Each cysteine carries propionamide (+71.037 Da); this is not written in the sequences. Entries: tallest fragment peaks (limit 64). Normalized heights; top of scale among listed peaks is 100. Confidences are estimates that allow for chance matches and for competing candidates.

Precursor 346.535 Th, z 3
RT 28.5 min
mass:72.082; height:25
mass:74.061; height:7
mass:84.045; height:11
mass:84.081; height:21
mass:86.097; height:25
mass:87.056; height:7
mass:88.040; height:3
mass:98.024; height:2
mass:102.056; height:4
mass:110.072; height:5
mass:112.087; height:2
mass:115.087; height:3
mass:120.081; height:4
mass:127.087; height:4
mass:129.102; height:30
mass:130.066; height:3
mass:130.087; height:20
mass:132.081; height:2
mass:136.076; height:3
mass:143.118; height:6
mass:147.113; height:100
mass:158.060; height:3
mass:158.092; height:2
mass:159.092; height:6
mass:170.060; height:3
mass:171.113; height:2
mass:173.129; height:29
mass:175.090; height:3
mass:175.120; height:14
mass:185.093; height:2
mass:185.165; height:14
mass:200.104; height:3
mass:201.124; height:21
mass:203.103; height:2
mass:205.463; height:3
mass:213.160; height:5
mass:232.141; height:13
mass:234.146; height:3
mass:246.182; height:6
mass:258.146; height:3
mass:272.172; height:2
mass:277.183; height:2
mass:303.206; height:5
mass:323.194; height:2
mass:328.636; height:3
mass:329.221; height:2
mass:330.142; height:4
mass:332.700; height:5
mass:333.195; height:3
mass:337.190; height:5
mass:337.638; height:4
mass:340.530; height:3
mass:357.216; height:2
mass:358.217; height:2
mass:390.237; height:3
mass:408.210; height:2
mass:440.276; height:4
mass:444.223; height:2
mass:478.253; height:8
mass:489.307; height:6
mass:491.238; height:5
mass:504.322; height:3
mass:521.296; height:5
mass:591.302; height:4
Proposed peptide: QNLEIHRK
Reliability: very low
Not ruled out: none
Precursor neutral mass: 1036.583 Da
Peak annotations: y1 = 147.11 | y1-H2O = 129.10 | immonium L/I = 86.10 | immonium K-NH3 = 84.08 | y1-NH3 = 130.09 | immonium E-H2O = 84.05 | y1^2 = 74.06 | immonium N = 87.06 | immonium H = 110.07 | y5-H2O^2 = 332.70 | immonium E = 102.06 | y3 = 440.28 | precursor-H2O^3 = 340.53 | y5-NH3^2 = 333.20 | immonium R-NH3 = 112.09 | y4^2 = 277.18

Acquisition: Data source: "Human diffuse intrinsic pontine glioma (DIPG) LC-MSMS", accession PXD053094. Sample organism: Homo sapiens. Conditions of this sample: material: anti-Flag immunoprecipitate from whole-cell lysate; extract: Flag affinity pull-down, SDS-PAGE gel bands. Digestion was done with trypsin. Recorded with HCD fragmentation (instrument: Q Exactive HF).